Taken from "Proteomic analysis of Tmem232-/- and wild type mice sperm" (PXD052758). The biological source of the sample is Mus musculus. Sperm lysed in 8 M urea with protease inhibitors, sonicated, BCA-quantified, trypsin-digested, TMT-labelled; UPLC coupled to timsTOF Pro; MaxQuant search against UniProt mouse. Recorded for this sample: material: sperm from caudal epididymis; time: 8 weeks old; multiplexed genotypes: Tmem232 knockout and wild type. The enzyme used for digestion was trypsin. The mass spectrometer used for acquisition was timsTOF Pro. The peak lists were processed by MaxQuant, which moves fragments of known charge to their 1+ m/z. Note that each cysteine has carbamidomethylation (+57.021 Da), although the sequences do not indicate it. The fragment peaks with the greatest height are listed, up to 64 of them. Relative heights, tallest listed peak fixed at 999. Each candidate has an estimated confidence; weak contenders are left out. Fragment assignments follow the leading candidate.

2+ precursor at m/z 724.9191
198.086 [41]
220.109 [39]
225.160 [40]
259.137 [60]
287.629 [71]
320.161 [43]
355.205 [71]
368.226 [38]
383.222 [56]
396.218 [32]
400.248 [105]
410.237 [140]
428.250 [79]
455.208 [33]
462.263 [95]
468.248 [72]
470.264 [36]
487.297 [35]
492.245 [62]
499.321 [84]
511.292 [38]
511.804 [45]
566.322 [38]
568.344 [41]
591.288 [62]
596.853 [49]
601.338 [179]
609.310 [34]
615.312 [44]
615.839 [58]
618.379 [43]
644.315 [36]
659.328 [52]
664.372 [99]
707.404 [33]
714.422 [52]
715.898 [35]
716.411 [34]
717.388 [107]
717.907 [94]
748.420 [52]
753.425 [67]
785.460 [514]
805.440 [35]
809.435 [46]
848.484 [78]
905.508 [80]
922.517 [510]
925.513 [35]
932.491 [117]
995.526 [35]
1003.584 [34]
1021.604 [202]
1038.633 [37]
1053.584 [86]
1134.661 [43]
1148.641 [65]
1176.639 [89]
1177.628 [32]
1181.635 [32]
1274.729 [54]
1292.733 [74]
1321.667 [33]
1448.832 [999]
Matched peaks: y4+ = 487.297; y5+ = 601.338; y6+ = 714.422; y7+ = 785.460; y8+ = 922.517; y9+ = 1021.604; y9++ = 511.292; y10+ = 1134.661; y12+ = 1292.733; b5+ = 428.250; b7+ = 664.372; b9+ = 848.484; b13+ = 1274.729; y4-NH3+ = 470.264; y8-NH3+ = 905.508; b5-H2O+ = 410.237; b8-H2O+ = 717.388; prec-H2O++ = 715.898; prec-NH3++ = 716.411; prec+ = 1448.832
Candidates: {"VGTGIVHAINNVVR": "99%"}
Modifications: none
Formula: C63H109N21O18
Calculated monoisotopic mass: 1447.8259 Da
Mass error: -1.6 ppm
Bond coverage: 9 of 13
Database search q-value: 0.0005
Species: Mus musculus
Measured neutral mass: 1447.824 Da